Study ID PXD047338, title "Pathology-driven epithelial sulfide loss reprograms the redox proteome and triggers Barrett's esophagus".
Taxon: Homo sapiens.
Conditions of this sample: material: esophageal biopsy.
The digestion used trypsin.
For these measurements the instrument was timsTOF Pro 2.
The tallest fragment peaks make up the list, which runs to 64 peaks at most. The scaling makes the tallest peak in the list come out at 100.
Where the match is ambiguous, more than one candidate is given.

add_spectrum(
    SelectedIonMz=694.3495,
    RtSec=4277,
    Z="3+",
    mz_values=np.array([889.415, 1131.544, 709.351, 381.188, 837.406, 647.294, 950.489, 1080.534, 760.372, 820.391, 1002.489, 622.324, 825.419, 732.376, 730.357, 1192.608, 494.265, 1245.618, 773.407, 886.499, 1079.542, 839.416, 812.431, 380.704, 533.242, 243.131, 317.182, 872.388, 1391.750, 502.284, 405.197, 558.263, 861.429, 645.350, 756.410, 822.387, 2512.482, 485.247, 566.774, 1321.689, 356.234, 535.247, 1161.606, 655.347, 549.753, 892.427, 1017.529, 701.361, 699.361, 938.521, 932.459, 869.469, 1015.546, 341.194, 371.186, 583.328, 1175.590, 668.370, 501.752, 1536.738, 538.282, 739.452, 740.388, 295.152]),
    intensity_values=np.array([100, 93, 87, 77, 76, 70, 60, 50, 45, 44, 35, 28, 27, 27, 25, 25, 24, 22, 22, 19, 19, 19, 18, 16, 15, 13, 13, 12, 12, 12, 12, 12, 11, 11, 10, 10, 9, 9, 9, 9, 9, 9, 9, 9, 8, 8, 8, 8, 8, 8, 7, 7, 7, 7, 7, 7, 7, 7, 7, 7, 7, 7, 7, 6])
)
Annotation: 494.265 -> y(4), 622.324 -> y(5) +Q, 709.351 -> y(6) +S, 837.406 -> y(7) +Q, 950.489 -> y(8) +L, 1079.542 -> y(9) +E, 1192.608 -> y(10) +I, 1321.689 -> y(11) +E, 405.197 -> b(3) +RTM(+15.99), 533.242 -> b(4) +Q, 647.294 -> b(5) +N, 760.372 -> b(6) +L, 889.415 -> b(7) +E, 1002.489 -> b(8) +I, 501.752 -> b(8)++, 1131.544 -> b(9) +E, 730.357 -> b(12)++ +LQS, 317.182 -> y(3)-CH4SO, 645.350 -> y(6)-CH4SO, 773.407 -> y(7)-CH4SO, 820.391 -> y(7)-NH3, 886.499 -> y(8)-CH4SO, 1175.590 -> y(10)-NH3, 341.194 -> b(3)-CH4SO, 825.419 -> b(7)-CH4SO, 872.388 -> b(7)-NH3, 732.376 -> a(6), 243.131 -> int. LE
Shortlist: {"RTM(+15.99)QNLEIELQSQLSM(+15.99)K": 0.99}
Modifications: oxidation on M3 and oxidation on M16
Chemical formula: C85H149N25O31S2
Calculated monoisotopic mass: 2080.0293 Da
Error: -1.3 ppm
Backbone bonds with an ion: 11 of 16
From protein: Keratin, type I cytoskeletal 14 (KRT14, P02533)
Precursor neutral mass: 2080.027 Da